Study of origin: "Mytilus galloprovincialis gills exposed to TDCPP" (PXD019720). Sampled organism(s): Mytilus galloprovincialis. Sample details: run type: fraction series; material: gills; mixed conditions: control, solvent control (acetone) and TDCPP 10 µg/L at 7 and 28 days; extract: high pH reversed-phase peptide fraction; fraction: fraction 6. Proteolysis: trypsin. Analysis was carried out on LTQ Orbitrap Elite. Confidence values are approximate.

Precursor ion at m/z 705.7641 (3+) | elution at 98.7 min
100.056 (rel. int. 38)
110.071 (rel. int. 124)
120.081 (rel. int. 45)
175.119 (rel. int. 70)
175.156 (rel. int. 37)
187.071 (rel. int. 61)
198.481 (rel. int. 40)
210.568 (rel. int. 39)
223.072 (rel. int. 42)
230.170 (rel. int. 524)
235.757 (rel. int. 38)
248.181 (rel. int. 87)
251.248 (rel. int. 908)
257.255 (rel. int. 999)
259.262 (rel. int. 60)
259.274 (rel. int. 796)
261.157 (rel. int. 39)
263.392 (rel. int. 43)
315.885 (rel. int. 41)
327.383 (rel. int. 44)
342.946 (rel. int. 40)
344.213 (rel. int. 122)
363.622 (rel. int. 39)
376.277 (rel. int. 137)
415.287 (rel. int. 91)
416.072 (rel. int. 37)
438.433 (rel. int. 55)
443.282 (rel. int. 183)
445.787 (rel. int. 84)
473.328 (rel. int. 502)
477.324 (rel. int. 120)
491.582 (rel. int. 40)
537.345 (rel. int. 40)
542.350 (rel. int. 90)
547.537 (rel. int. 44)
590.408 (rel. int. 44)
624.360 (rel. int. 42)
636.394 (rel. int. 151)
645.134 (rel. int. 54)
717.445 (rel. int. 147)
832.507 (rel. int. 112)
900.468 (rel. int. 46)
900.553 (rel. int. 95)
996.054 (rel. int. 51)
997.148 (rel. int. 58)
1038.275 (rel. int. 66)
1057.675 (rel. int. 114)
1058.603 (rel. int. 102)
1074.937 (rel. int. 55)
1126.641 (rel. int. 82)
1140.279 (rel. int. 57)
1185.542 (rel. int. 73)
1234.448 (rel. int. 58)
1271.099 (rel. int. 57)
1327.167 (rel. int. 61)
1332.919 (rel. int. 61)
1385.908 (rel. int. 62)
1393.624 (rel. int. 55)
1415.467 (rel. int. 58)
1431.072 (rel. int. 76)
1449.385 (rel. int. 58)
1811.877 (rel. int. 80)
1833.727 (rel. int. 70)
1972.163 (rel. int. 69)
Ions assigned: 376.28 y1 | 473.33 y2 | 636.39 y3 | 832.51 y5 | 1058.60 y7 | 344.21 b1 | 443.28 b2 | 542.35 b3 | 1057.68 b6 | 717.45 y4-H2O | 415.29 a2 | 230.17 whole tag
Top candidate: [TMT6plex]-NVVTGK[TMT6plex]PEPVYPK[TMT6plex]
Assignment confidence: 0.99
Modifications: a TMT 6/10/11-plex tag on the N-terminus, a TMT 6/10/11-plex tag on K6 and a TMT 6/10/11-plex tag on K13
Molecular formula: C90[13C]12H166N19[15N]3O25
Calculated mass: 2114.2708 Da
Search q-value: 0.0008
Observed mass: 2114.270 Da
Stretches of unproven order: T4-K6, P7-E8, P9-V10